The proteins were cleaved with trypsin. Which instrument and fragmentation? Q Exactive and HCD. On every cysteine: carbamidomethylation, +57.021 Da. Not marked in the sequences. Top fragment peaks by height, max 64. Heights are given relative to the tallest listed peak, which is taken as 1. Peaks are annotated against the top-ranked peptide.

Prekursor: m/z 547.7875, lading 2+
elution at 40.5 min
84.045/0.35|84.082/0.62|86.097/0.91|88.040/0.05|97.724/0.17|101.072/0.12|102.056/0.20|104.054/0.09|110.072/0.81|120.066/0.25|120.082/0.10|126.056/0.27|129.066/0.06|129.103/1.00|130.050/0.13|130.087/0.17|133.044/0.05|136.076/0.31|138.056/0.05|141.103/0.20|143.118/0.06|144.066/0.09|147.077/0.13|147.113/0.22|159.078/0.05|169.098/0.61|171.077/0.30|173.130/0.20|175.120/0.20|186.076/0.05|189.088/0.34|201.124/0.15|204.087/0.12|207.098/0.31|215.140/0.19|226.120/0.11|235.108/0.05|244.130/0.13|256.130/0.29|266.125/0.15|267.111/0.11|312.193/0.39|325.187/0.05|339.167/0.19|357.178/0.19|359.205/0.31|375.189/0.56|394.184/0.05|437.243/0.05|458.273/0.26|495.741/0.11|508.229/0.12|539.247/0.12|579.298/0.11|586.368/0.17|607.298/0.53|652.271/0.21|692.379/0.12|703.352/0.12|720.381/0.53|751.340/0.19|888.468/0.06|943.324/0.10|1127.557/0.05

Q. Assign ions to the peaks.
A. 120.066 is y1, 207.098 is y2, 375.189 is y4, 129.066 is b2, 266.125 is b3, 394.184 is b4, 508.229 is b5, 607.298 is b6, 720.381 is b7, 888.468 is b9, 102.056 is y1-H2O, 189.088 is y2-H2O, 357.178 is y4-H2O, 703.352 is b7-NH3, 101.072 is a2, 579.298 is a6, 256.130 is internal PAS, 84.045 is imm(Q-NH3), 86.097 is imm(L/I), 110.072 is imm(H)

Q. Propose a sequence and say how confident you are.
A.
* GAHQNVIPAST (confidence 0.99)

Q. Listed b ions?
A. b2, b3, b4, b5, b6, b7 and b9.